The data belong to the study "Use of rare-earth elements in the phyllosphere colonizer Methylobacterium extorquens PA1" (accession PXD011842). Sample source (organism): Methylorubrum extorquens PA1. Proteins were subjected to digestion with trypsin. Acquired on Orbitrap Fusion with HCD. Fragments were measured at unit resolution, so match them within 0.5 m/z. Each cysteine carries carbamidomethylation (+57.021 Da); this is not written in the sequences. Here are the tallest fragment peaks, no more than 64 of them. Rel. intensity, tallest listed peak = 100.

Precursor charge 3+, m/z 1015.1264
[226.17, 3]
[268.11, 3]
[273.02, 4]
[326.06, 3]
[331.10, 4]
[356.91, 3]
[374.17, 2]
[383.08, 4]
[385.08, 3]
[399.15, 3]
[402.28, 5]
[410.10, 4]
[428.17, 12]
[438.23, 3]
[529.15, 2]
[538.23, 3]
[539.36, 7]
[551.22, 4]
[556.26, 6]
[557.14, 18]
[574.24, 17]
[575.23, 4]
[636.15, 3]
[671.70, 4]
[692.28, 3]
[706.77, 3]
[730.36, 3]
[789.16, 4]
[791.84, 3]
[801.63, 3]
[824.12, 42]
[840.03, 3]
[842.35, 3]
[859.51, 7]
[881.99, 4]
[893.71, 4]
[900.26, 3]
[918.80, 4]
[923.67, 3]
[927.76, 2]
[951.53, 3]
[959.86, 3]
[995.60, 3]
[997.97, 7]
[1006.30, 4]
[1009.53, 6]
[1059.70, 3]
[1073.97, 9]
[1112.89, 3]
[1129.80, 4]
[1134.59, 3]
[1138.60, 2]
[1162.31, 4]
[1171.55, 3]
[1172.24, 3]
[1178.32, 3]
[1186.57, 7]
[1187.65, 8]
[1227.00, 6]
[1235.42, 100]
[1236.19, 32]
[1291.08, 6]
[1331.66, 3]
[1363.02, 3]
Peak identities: 1331.66 y(12), 1073.97 y(20)++, 1186.57 y(22)++ +PE, 1235.42 y(23)++ +P, 824.12 y(23)+++, 331.10 b(4), 574.24 b(6) +NE, 1171.55 y(10)-H2O, 556.26 b(6)-H2O, 557.14 b(6)-NH3, 428.17 b(5)-NH3 or y(4)-H2O, 575.23 b(6) 13C
Peptide call: GDTGNEPPENLSDEAGKAAMNTYFSEGLK picked at isotope +1
Reliability: 75%
Lower-ranked matches: GDTGNEPPEN(+0.98)LSDEAGKAAMNTYFSEGLK - 10%
Observed mass: 3042.357 Da (M+1 peak)